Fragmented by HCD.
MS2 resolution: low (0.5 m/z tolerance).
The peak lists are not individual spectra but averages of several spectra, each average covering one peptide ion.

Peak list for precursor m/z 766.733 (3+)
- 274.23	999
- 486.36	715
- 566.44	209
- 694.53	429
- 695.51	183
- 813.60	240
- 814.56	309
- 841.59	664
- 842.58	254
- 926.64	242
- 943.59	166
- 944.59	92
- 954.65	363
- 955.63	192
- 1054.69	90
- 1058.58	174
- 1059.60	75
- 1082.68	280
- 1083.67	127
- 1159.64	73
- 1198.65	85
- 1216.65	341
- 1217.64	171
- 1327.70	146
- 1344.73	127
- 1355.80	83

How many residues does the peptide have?
Number of residues: 21.

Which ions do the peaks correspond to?
274.23,y2
486.36,y4
814.56,y7
943.59,y8
1058.58,y9
1159.64,y10
1216.65,y11
1344.73,y12
566.44,b6
694.53,b7
841.59,b8
954.65,b9
1082.68,b10
1355.80,b13
1198.65,y11-H2O
1327.70,y12-NH3
813.60,a8
926.64,a9 or y8-NH3
695.51,b7 iso1
842.58,b8 iso1
944.59,y8 iso1
1059.60,y9 iso1
1083.67,b10 iso1
1217.64,y11 iso1

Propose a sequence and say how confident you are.
AGRPAIQFIQGTDEQTVPDVR
Reliability: near certain

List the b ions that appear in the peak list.
b6, b7, b8, b9, b10 and b13.

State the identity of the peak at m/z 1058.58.
That peak, m/z 1058.58, is y9: the last 9 residues (DEQTVPDVR), charge 1+.

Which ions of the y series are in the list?
y2, y4, y7, y8, y9, y10, y11 and y12.

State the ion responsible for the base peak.
The peak at m/z 274.23 is assigned to y2, which represents the last 2 residues (VR), charge 1+.